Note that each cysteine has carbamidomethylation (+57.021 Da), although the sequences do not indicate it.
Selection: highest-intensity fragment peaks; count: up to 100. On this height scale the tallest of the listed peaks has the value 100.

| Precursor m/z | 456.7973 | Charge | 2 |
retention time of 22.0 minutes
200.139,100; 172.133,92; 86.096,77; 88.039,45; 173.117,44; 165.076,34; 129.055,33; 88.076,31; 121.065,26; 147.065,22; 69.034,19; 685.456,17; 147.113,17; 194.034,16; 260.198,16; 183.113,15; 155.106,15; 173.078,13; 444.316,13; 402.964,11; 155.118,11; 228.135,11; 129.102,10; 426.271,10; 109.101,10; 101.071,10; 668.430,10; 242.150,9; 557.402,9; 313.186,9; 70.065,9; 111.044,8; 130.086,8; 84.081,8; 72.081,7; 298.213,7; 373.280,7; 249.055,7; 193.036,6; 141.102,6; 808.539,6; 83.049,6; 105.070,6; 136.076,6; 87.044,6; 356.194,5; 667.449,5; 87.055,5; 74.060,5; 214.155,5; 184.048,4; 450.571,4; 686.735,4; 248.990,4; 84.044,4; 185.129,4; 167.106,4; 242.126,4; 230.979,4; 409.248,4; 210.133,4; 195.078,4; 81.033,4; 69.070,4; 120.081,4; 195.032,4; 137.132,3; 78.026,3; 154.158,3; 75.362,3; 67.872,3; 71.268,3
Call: NIQIAIIK
Match confidence: very strong, 99%
Close rivals: n/a
PTMs: none
Monoisotopic mass: 911.5804 Da
Precursor error: -0.4 ppm
Intensity explained: 36%
Bond coverage: 6 of 7
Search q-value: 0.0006
Protein: Glucan endo-1,3-beta-glucosidase 6 (At5g58090, Q93Z08)
Ions assigned: 200.139 (a2); 86.096 (imm L/I); 685.456 (y6); 147.113 (y1); 260.198 (y2); 444.316 (y4); 228.135 (b2); 129.102 (y1-18); 426.271 (int(IQIA)); 101.071 (imm Q); 668.430 (y6-17); 557.402 (y5); 313.186 (int(QIA)); 130.086 (y1-17); 84.081 (imm K-17); 298.213 (int(IAI)); 373.280 (y3); 356.194 (b3); 87.055 (a1); 84.044 (imm Q-17)

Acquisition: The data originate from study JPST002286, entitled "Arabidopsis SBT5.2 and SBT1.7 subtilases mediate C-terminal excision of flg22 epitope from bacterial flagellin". Conditions of this sample: organism: Arabidopsis thaliana; strain: Columbia; material: native 2D gel piece of submerged culture medium; genotype: wild type; medium: B5 liquid medium with 1% sucrose; extract: in-gel Lys-C/trypsin digest. Proteolysis was carried out with trypsin. Instrument and fragmentation method: Q Exactive, HCD.